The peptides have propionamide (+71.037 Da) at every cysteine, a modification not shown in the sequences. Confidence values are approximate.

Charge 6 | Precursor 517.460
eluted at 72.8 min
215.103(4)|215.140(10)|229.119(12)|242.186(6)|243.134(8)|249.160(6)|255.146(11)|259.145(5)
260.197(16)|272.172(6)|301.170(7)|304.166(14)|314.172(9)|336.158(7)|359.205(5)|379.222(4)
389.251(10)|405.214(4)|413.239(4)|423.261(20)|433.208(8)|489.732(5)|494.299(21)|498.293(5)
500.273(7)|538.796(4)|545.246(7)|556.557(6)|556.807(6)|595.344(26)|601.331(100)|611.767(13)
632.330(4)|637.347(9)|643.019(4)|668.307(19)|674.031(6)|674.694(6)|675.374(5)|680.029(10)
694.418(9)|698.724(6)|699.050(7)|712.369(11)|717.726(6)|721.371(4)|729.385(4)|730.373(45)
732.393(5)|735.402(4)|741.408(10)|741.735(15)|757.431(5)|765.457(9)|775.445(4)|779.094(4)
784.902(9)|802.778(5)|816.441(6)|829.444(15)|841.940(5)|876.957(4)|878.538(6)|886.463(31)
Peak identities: 242.19 [y2-H2O], 260.20 [y2], 314.17 [b3], 336.16 [int TAY], 413.24 [b4], 423.26 [y3], 494.30 [y4], 595.34 [y5], 694.42 [y6], 698.72 [b18+++], 741.41 [b19+++], 765.46 [y7], 779.09 [b20+++], 802.78 [b21+++], 829.44 [y14++], 878.54 [y8]
Rank 1: ALEVIKPAHILQEKEEQHQLAVTAYLK
Estimated confidence: 0.90
Lower-ranked matches: -
PTMs: none
Monoisotopic mass: 3098.7128 Da
Cleavages seen: 11 of 26
From protein: Eukaryotic translation initiation factor 3 subunit A (EIF3A, Q14152)
Species: Homo sapiens
Order not fixed by the main ion series: A1-E3, I5-E13, K14-H18, L26-K27

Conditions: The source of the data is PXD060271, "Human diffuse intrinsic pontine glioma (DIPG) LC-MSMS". The sample material stems from Homo sapiens. The digestion used trypsin. Note that the data were acquired on Q Exactive HF with HCD fragmentation.